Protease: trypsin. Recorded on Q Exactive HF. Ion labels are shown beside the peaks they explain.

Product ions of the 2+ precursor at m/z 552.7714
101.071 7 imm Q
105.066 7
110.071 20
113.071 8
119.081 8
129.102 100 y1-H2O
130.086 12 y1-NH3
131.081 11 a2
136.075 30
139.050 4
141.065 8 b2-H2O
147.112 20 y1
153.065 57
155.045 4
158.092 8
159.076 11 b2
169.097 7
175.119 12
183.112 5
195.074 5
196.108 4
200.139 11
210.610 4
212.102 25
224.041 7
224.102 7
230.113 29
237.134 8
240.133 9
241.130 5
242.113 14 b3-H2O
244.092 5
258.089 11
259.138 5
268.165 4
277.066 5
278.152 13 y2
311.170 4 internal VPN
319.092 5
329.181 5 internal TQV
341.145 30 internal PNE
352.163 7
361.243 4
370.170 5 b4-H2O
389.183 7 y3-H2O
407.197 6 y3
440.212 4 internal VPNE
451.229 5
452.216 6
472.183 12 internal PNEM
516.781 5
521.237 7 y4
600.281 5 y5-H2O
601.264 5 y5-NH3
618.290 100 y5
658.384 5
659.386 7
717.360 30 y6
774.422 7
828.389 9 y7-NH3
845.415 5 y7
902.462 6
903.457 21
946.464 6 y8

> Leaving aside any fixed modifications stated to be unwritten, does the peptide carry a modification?
No modification to report.

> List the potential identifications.
GTTQVPNEMK
Est. probability: 99%
Close rivals: none close

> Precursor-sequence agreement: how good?
Error +0.1 ppm vs. calculated m/z 552.7713.

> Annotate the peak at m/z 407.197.
At m/z 407.197: y3, corresponding to the last 3 residues (EMK), charge 1+.

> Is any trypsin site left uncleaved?
The peptide contains none.